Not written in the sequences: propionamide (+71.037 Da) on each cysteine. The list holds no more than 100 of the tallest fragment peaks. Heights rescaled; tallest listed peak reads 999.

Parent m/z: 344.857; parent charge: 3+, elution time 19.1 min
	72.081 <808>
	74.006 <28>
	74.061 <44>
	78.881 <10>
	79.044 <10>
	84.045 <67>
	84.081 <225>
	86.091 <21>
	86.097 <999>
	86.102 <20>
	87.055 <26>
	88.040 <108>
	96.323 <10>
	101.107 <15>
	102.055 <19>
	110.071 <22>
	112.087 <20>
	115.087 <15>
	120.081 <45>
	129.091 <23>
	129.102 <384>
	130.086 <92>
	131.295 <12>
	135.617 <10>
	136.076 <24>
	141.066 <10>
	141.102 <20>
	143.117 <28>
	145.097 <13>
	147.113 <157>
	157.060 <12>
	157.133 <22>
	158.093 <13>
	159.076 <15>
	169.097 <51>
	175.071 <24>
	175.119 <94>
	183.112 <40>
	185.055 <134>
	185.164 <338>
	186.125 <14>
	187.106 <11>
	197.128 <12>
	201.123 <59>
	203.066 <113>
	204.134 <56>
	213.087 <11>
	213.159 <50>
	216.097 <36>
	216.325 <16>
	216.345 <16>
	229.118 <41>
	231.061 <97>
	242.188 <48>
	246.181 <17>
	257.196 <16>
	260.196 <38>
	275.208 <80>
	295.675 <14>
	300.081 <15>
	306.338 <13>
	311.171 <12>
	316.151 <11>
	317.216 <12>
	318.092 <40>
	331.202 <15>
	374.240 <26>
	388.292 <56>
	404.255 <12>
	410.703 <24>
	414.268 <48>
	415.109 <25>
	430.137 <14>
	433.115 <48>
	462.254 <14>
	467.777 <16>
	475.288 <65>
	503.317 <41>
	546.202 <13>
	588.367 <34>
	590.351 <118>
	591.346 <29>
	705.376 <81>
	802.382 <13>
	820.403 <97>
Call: VIDDSDLKK
Certainty: 99%
Close rivals: n/a
Chemical formula: C44H77N11O17
Calculated monoisotopic mass: 1031.5499 Da
Backbone bonds with an ion: 7 of 8
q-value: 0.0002
Protein: Uncharacterized protein (PANT1444_LOCUS8548, A0A7S0EII7)
Measured neutral mass: 1031.549 Da
Identified fragments:
- Imm-V, 72.081
- y1++, 74.061
- Imm-K-NH3, 84.081
- Imm-L/I, 86.097
- Imm-D, 88.040
- Imm-K, 101.107
- y1-H2O, 129.102
- y1-NH3, 130.086
- y1, 147.113
- int DS-CO, 175.071
- int DS-H2O, 185.055
- a2, 185.164
- int ID-CO, 201.123
- int DS, 203.066
- b2, 213.159
- int ID, 229.118
- int DD, 231.061
- int LK, 242.188
- y2-H2O, 257.196
- y2, 275.208
- y5++, 295.675
- int DDS-H2O, 300.081
- int SDL, 316.151
- int DDS, 318.092
- y3, 388.292
- y7++, 410.703
- y4, 503.317
- y5, 590.351
- y6, 705.376
- y7, 820.403

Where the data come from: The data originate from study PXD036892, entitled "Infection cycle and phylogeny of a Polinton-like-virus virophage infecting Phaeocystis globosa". Experimental condition: method: Q Exactive HF. Proteolytic enzyme: trypsin. MS2 fragmentation method: HCD.